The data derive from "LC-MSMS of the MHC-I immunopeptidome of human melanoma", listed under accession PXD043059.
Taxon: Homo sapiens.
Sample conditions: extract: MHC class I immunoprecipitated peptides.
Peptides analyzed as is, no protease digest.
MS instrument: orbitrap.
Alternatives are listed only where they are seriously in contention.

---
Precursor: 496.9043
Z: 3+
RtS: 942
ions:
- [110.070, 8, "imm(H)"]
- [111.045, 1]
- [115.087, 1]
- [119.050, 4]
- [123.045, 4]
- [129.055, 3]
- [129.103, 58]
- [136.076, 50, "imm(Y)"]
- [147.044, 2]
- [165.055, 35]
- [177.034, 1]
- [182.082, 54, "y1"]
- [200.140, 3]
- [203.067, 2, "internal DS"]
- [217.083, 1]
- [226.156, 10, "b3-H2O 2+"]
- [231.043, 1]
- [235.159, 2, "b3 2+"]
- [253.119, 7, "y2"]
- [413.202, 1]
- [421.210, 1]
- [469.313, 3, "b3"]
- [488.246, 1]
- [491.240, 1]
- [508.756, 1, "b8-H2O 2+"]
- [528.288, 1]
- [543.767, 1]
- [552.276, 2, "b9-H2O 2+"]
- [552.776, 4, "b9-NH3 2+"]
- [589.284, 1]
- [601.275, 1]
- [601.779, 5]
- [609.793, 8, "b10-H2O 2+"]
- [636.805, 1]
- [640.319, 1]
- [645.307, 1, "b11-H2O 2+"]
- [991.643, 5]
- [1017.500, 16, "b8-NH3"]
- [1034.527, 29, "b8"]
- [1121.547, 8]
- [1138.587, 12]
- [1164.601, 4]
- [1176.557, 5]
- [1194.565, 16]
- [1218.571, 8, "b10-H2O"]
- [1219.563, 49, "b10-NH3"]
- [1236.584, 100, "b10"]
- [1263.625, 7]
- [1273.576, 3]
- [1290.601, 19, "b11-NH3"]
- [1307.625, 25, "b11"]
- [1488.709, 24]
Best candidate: RRREHSPDSDAY
Confidence in the match: very likely, 90%
Modified residues: none
Elemental formula: C60H93N23O22
Intensity explained: 65%
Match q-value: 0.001
Source protein: Zinc finger CCCH domain-containing protein 13 (ZC3H13, Q5T200)
Residues: 840-851
Organism: Homo sapiens
Precursor neutral mass: 1487.691 Da